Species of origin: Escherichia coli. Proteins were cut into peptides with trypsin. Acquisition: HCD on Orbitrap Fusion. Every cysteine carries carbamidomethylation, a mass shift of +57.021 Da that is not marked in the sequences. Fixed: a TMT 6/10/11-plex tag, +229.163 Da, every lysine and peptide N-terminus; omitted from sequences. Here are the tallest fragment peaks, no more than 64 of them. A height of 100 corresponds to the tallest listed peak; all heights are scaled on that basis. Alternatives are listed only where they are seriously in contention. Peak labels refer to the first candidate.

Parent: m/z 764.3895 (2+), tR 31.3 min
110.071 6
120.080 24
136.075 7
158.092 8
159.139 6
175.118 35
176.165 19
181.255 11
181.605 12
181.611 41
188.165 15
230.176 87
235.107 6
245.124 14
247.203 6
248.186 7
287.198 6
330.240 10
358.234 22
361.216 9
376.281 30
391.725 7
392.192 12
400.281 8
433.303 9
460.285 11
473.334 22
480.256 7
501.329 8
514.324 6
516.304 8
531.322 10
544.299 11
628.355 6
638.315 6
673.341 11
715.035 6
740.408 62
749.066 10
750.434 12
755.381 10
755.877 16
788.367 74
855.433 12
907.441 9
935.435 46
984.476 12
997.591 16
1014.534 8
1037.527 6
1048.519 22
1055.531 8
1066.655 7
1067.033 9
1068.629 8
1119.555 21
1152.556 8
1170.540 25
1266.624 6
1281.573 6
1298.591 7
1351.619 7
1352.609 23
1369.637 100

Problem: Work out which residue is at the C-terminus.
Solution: Arginine (R).

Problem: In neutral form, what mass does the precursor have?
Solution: From (m/z − 1.00728) × 2 we get 1526.764 Da.

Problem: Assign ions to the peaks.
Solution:
- y1 +R, 175.118
- y4 +AFS, 480.256
- y6 +FL, 740.408
- y7 +D, 855.433
- y8 +E, 984.476
- y10 +GE, 1170.540
- b1 +Q, 358.234
- b3 +GE, 544.299
- b4 +E, 673.341
- b5 +D, 788.367
- b6 +F, 935.435
- b7 +L, 1048.519
- b8 +A, 1119.555
- b9 +F, 1266.624
- y1-NH3, 158.092
- y2-NH3, 245.124
- y3-NH3, 392.192
- a1, 330.240
- a3, 516.304
- a6, 907.441
- precursor-H2O²⁺, 755.381
- precursor-NH3²⁺, 755.877
- int FS, 235.107
- immonium F, 120.080

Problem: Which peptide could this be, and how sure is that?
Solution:
1) QGEEDFLAFSR	99%

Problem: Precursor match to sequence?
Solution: Theoretical m/z = 764.3857, thus error = +5.0 ppm.

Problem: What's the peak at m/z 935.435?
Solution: The m/z 935.435 peak is b6, meaning the first 6 residues (QGEEDF), charge 1+.